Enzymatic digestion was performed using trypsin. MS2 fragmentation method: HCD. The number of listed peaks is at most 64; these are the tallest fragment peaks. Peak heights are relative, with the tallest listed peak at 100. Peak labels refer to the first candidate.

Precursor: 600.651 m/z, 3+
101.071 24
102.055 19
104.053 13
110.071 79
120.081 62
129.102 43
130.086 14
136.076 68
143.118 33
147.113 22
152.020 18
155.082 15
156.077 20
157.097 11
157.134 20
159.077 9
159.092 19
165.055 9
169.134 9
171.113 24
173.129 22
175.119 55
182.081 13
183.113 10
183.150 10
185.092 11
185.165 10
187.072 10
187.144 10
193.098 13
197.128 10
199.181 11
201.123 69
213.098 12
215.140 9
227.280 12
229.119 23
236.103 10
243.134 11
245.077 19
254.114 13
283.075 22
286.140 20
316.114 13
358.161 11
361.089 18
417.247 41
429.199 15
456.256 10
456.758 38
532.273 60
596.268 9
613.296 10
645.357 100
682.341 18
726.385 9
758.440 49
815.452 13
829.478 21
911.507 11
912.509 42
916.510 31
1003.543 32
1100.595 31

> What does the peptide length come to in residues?
The peptide is 17 residues long.

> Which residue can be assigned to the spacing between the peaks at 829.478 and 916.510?
The match is serine (S): gap 87.032, residue mass 87.032.

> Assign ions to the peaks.
175.119 -> y1 +R; 417.247 -> y3 +IE; 532.273 -> y4 +D; 645.357 -> y5 +L; 758.440 -> y6 +I; 829.478 -> y7 +A; 916.510 -> y8 +S; 1003.543 -> y9 +S; 1100.595 -> y10 +P; 171.113 -> b2 +VA; 286.140 -> b3 +D; 682.341 -> b7-H2O; 143.118 -> a2; 316.114 -> internal ADE; 358.161 -> internal DEL; 429.199 -> internal ADEL; 102.055 -> imm(E)

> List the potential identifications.
* VADELATPSSAILDIER (99%)

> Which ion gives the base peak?
Peak at m/z 645.357, assigned y5: the last 5 residues (LDIER), charge 1+.

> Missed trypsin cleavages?
Missed sites: 0.

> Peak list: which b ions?
b2 and b3.